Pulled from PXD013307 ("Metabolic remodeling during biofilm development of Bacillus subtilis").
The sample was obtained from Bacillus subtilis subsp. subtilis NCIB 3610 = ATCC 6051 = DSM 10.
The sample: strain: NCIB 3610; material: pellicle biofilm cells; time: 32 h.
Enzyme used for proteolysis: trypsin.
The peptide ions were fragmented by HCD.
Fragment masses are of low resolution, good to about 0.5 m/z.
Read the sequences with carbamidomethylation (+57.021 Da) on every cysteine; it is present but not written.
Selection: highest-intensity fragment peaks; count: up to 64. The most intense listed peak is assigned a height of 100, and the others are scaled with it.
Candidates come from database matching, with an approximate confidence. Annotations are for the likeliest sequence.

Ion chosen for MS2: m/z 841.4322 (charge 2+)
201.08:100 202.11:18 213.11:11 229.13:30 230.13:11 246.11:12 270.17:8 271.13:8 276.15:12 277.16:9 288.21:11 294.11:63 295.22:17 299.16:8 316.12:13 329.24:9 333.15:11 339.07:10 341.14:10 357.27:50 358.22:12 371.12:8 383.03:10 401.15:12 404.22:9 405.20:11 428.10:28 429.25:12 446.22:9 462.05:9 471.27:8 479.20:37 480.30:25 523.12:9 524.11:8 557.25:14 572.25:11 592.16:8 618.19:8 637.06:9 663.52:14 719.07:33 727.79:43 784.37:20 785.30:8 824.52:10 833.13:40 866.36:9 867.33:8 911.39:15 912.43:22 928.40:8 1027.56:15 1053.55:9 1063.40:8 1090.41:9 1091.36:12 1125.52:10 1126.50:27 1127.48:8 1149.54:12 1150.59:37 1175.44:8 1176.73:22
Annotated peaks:
294.11: y2
479.20: y4
592.16: y5
911.39: y7
1125.52: y9
663.52: y11^2+
727.79: y12^2+
229.13: b2
357.27: b3
428.10: b4
557.25: b5
1090.41: b9
276.15: y2-18
404.22: y3-18
405.20: y3-17
339.07: b3-18
201.08: a2
329.24: a3
358.22: b3 isotope
Best hit: DIQAEVDRYIGQFK (very high, 99%)
PTMs: none; Chemical formula: C75H116N20O24; Monoisotopic mass: 1680.8471 Da; Mass error: +1.6 ppm; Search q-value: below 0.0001; From protein: Uncharacterized protein YpjD (ypjD, P42979); Protein positions: 8-21; Protein's organism: Bacillus subtilis; Measured neutral mass: 1680.850 Da